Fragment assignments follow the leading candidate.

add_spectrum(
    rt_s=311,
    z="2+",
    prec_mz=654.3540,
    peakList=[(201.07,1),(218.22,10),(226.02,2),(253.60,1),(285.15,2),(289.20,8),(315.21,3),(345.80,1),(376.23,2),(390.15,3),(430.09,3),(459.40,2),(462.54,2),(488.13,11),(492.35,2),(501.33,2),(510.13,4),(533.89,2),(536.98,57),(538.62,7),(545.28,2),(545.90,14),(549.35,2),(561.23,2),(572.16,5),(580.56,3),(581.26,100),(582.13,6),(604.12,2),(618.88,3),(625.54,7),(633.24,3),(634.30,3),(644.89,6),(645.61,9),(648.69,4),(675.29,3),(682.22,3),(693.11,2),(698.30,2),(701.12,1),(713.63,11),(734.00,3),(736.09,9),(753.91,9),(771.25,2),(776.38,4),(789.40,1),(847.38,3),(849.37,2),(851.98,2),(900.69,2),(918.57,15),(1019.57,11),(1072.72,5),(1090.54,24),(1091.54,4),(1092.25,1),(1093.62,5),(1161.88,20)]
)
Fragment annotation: 218.22 y2, 289.20 y3, 390.15 y4, 633.24 y7, 645.61 precursor-H2O(2+), 675.29 b5, 776.38 b6, 847.38 b7, 918.57 b8, 1019.57 b9, 1072.72 b10-H2O, 1090.54 b10, 1091.54 b10 iso1, 1161.88 b11
Candidates:
1) (+229.16)-TTAATTAATAAQ [firm, 99%]
Elemental formula: C51[13C]4H95N14[15N]O21 | Monoisotopic mass: 1306.6931 Da | Error: +0.2 ppm | Matched intensity: 27% | Bond coverage: 7 of 11 | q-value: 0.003 | Source protein: Signal recognition particle 14 kDa protein (SRP14, P37108) | Location: 125-136 | Taxon: Homo sapiens | Order not shown by the fragments: T1-T5

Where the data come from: Sample: Homo sapiens. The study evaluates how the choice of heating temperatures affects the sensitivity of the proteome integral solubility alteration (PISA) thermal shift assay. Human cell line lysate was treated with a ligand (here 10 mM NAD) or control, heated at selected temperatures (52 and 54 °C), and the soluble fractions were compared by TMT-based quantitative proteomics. The sample: material: cell line lysate. Digestion: trypsin. Mass spectrometer: Orbitrap Fusion. Fragmentation method: CID. Fragments were measured at unit resolution, so match them within 0.5 m/z.